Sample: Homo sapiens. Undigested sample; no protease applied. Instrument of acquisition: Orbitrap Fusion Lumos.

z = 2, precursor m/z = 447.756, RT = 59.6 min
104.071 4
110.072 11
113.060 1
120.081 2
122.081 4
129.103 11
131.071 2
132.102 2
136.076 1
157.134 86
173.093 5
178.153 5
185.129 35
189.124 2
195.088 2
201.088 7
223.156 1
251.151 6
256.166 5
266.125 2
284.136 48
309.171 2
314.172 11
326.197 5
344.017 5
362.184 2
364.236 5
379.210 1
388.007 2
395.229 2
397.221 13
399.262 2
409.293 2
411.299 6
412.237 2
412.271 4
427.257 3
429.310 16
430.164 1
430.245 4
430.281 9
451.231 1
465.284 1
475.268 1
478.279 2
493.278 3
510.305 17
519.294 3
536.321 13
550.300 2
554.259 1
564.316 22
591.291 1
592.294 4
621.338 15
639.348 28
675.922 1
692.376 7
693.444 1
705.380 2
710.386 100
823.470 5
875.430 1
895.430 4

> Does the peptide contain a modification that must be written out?
Modifications to report: none.

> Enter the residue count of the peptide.
9 residues long.

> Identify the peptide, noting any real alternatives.
ALAELLHGA (0.99)

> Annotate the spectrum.
284.136,y3
397.221,y4
510.305,y5
639.348,y6
710.386,y7
823.470,y8
412.237,y8(2+)
185.129,b2
256.166,b3
266.125,y3-H2O
379.210,y4-H2O
621.338,y6-H2O
692.376,y7-H2O
157.134,a2
173.093,int AE-CO
195.088,int HG
201.088,int AE
223.156,int LH-CO
251.151,int LH
314.172,int LAE
364.236,int LLH
427.257,int LAEL
493.278,int ELLH
110.072,H immonium

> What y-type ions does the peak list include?
y3, y4, y5, y6, y7 and y8.

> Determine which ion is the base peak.
That's y7 at m/z 710.386, in other words the last 7 residues (AELLHGA), charge 1+.